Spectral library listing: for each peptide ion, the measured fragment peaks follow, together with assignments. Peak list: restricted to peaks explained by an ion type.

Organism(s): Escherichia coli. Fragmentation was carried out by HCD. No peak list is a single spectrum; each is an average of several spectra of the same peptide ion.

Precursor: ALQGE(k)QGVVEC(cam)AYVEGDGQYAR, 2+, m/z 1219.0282
[
101.071,"7" = immonium Q
112.087,"6" = immonium R-NH3
136.077,"6" = immonium Y
157.134,"11" = a2
158.093,"8" = y1-NH3
175.119,"47" = y1
185.130,"6" = b2
229.131,"5" = y2-NH3
246.156,"9" = y2
313.188,"4" = b3
349.152,"4" = internal GQY
392.194,"9" = y3-NH3
409.220,"9" = y3
537.284,"3" = y4
577.278,"4" = y5-NH3
594.300,"100" = y5
692.299,"20" = y6-NH3
709.330,"6" = y6
748.351,"4" = y7-H2O
766.349,"23" = y7
877.386,"7" = y8-H2O
895.401,"6" = y8
920.416,"11" = b9
1049.463,"10" = b10
1050.482,"4" = b10+i
1118.479,"6" = y20-NH3²⁺
1192.515,"6" = b11-NH3
1210.016,"23" = prec-H2O²⁺
1211.546,"5" = y11-NH3
1388.619,"5" = y12
1499.638,"8" = y13-H2O
1728.780,"4" = b16
1843.782,"5" = b17
]
Confidence: 99%

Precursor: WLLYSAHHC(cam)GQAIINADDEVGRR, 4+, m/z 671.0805
[
101.071,"12" = immonium Q
102.055,"15" = immonium E
110.072,"80" = immonium H
130.086,"14" = y3³⁺
136.076,"37" = immonium Y
159.077,"11" = internal SA
159.092,"82" = immonium W
175.119,"46" = y1
200.103,"19" = internal QA
244.159,"10" = y4²⁺
272.176,"100" = a2
300.171,"39" = b2
308.680,"26" = y5²⁺
366.194,"33" = y6²⁺
516.246,"9" = y9²⁺
572.789,"15" = y10²⁺
604.293,"17" = y16³⁺
629.332,"9" = y11²⁺
649.979,"21" = y17³⁺
664.852,"13" = y12²⁺
673.657,"9" = y18³⁺
702.669,"28" = y19³⁺
731.379,"10" = y6
757.023,"44" = y20³⁺
794.718,"69" = y21³⁺
832.413,"20" = y22³⁺
837.406,"48" = y15²⁺
905.935,"63" = y16²⁺
974.466,"16" = y17²⁺
1053.499,"13" = y19²⁺
]
Confidence: 99%

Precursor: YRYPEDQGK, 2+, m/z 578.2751
[
101.072,"6" = immonium Q
101.108,"3" = immonium K
129.103,"45" = y1-H2O
130.087,"21" = y1-NH3
136.076,"17" = immonium Y
147.113,"29" = y1
186.088,"3" = internal QG
186.124,"12" = y2-H2O
187.108,"5" = y2-NH3
204.135,"42" = y2
227.103,"3" = internal PE
244.093,"3" = internal DQ
261.124,"4" = internal YP
303.146,"29" = b2-NH3
314.183,"17" = y3-H2O
315.167,"38" = y3-NH3
320.172,"20" = b2
332.194,"17" = y3
342.130,"5" = internal PED
412.683,"5" = b6²⁺
430.194,"2" = y4-NH3
447.221,"7" = y4
455.241,"4" = a3
466.209,"4" = b3-NH3
483.237,"13" = b3
505.193,"3" = internal YPED
569.273,"5" = prec-H2O²⁺
569.764,"12" = prec-NH3²⁺
673.316,"11" = y6
681.337,"8" = a5
709.332,"22" = b5
806.348,"4" = b6-H2O
824.359,"100" = b6
836.379,"11" = y7
924.422,"4" = a7
952.417,"21" = b7
981.444,"8" = a8
992.413,"3" = b8-NH3
1009.439,"16" = b8
]
Confidence: 99%